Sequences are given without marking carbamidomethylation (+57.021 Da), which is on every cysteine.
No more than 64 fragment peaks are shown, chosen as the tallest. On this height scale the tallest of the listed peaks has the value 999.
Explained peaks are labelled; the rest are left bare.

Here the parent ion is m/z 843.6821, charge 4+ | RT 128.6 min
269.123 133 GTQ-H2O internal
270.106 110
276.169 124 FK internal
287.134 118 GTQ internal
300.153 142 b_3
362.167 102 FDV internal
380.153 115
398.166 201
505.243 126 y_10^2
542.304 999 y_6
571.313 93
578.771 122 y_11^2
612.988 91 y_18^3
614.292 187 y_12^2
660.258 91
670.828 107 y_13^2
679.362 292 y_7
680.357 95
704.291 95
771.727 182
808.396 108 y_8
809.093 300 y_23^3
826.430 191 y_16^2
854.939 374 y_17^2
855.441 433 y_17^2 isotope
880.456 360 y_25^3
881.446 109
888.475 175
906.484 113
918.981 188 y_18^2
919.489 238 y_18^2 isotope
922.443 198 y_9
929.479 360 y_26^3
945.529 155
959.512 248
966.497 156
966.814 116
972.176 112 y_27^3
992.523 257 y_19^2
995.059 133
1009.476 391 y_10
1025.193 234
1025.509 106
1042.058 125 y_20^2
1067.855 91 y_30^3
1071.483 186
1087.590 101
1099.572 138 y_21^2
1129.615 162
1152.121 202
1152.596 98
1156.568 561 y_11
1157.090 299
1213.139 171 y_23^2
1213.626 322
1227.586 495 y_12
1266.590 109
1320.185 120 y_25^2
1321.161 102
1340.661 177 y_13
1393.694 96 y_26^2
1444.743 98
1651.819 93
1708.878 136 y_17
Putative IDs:
* AVEGTQFDVLNDVFKGPTLIAFSNEHPGAAAR | 0.99
Modifications: none | Chemical formula: C151H231N41O47 | Error: +1.4 ppm | Cleavages seen: 20 of 31 | From protein: Large ribosomal subunit protein uL10 (rplJ, Q9HWC7) | Residues the ladder does not order: A1-V2, G4-T5, D8-V9, L10-N11, P17-L19, P27-R32

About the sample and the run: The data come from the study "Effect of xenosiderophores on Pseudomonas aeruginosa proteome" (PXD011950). Material from Pseudomonas aeruginosa PAO1 was analysed. Digestion of the proteins employed trypsin. Mass spectrometer used: Q Exactive.